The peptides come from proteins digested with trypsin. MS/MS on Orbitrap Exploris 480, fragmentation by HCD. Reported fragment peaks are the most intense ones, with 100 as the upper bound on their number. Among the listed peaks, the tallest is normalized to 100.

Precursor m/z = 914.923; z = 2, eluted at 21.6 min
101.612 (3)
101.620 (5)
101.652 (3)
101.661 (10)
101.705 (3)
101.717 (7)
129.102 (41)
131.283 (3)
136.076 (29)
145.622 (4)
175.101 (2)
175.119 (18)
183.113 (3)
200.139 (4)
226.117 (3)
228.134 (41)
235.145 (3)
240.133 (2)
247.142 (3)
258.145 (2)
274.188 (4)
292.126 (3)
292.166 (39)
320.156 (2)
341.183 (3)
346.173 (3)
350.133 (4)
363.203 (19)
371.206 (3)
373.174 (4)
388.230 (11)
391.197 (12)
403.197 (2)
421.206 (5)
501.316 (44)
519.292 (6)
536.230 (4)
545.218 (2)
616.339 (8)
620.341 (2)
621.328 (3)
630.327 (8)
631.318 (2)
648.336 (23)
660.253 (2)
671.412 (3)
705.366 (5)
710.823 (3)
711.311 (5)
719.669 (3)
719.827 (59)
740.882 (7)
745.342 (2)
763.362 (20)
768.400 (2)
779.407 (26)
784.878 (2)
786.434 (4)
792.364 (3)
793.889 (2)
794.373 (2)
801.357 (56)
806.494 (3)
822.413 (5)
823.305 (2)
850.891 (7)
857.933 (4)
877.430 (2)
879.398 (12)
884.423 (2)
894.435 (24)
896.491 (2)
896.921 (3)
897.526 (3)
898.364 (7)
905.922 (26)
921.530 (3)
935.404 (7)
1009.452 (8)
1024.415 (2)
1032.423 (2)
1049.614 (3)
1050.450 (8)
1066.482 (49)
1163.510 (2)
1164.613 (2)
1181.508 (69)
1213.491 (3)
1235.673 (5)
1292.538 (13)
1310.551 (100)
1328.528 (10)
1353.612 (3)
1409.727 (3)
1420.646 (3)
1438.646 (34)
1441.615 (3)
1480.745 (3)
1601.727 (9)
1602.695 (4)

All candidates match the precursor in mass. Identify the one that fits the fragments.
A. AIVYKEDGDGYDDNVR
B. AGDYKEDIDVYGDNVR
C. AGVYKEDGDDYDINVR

C

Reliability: 0.99
What each peak is:
mz,ion
175.119,y1
274.188,y2
388.230,y3
501.316,y4
616.339,y5
779.407,y6
894.435,y7
1009.452,y8
1066.482,y9
1181.508,y10
1310.551,y11
1438.646,y12
719.827,y12++
801.357,y13++
850.891,y14++
879.398,y15++
228.134,b3
391.197,b4
519.292,b5
648.336,b6
763.362,b7
935.404,b9
1050.450,b10
1213.491,b11
1328.528,b12
1441.615,b13
371.206,y3-NH3
1163.510,y10-H2O
1292.538,y11-H2O
1420.646,y12-H2O
710.823,y12-H2O++
711.311,y12-NH3++
630.327,b6-H2O
1032.423,b10-H2O
200.139,a3
363.203,a4
620.341,a6
905.922,precursor-H2O++
240.133,int(KE-H2O)
258.145,int(KE)
292.166,int(YK)
373.174,int(KED)
403.197,int(YKE-H2O)
421.206,int(YKE)
136.076,imm(Y)